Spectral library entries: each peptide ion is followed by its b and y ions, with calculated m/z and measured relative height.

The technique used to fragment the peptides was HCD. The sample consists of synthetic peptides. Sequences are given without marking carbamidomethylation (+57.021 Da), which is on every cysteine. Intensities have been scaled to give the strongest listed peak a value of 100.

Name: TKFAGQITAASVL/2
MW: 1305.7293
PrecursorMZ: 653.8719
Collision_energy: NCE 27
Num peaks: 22
132.102 36 y1
230.150 30 b2
231.170 65 y2
318.202 14 y3
377.218 7 b3
389.239 6 y4
448.255 18 b4
459.756 19 b9^2+
495.274 28 b10^2+
505.277 6 b5
538.790 36 b11^2+
561.324 12 y6
588.325 16 b12^2+
633.336 25 b6
674.408 4 y7
746.420 45 b7
847.467 30 b8
918.504 35 b9
989.541 57 b10
1076.573 100 b11
1077.594 44 y11
1175.642 24 b12

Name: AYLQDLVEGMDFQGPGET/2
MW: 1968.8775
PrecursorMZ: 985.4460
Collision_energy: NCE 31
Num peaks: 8
235.108 55 b2
348.192 19 b3
403.182 94 y4
460.204 100 y5
588.262 18 y6
591.277 28 b5
704.361 24 b6
803.430 15 b7

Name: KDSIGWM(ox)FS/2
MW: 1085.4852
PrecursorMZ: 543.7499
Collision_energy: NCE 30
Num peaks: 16
106.050 21 y1
244.129 25 b2
253.118 100 y2
331.161 8 b3
344.177 21 b6^2+
400.154 33 y3
417.694 53 b7^2+
444.245 29 b4
491.229 3 b8^2+
501.267 14 b5
586.233 3 y4
643.254 3 y5
687.346 64 b6
756.339 2 y6
834.381 94 b7
981.450 13 b8

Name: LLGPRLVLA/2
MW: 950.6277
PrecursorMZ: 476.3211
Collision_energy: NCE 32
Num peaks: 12
203.139 18 y2
227.175 13 b2
284.197 2 b3
325.721 1 b6^2+
375.255 2 b7^2+
537.351 3 b5
650.435 8 b6
668.445 9 y6
725.467 100 y7
749.503 45 b7
838.551 17 y8
862.587 9 b8

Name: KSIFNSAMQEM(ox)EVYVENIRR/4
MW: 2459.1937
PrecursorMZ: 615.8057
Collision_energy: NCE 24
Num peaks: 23
175.119 16 y1
329.218 5 b3
339.184 12 b6^2+
374.703 9 b7^2+
440.223 5 b8^2+
475.264 22 y7^2+
476.287 7 b4
504.253 7 b9^2+
524.799 21 y8^2+
527.928 15 y12^3+
568.774 9 b10^2+
571.608 17 y13^3+
589.320 54 y9^2+
590.330 17 b5
662.838 60 y10^2+
677.362 26 b6
687.390 20 y5
727.359 100 y11^2+
748.399 79 b7
791.388 77 y12^2+
856.908 54 y13^2+
879.439 23 b8
1007.498 13 b9

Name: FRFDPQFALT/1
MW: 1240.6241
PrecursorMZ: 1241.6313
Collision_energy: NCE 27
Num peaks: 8
304.177 1 b2
566.272 100 b4
676.366 4 y6
938.452 2 b7
938.462 2 y8
1009.489 2 b8
1094.563 4 y9
1122.573 10 b9

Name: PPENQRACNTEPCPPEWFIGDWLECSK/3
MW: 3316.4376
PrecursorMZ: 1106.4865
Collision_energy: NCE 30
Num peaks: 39
147.113 2 y1
195.113 3 b2
234.145 5 y2
324.155 9 b3
394.175 15 y3
477.217 1 b8^2+
523.218 9 y4
534.238 1 b9^2+
584.762 4 b10^2+
636.302 7 y5
649.283 30 b11^2+
697.810 6 b12^2+
722.358 1 b6
777.825 25 b13^2+
793.395 1 b7
822.381 13 y6
826.351 4 b14^2+
833.882 2 y13^2+
882.409 50 y14^2+
937.408 3 y7
939.399 10 b16^2+
953.426 1 b8
994.430 17 y8
1010.950 5 y16^2+
1032.439 4 b17^2+
1067.469 1 b9
1075.472 1 y17^2+
1105.973 2 b18^2+
1107.514 100 y9
1162.515 3 b19^2+
1248.539 5 b21^2+
1254.582 8 y10
1297.559 20 b11
1298.551 16 y21^2+
1440.662 4 y11
1554.642 2 b13
1569.704 1 y12
1666.757 3 y13
1763.810 4 y14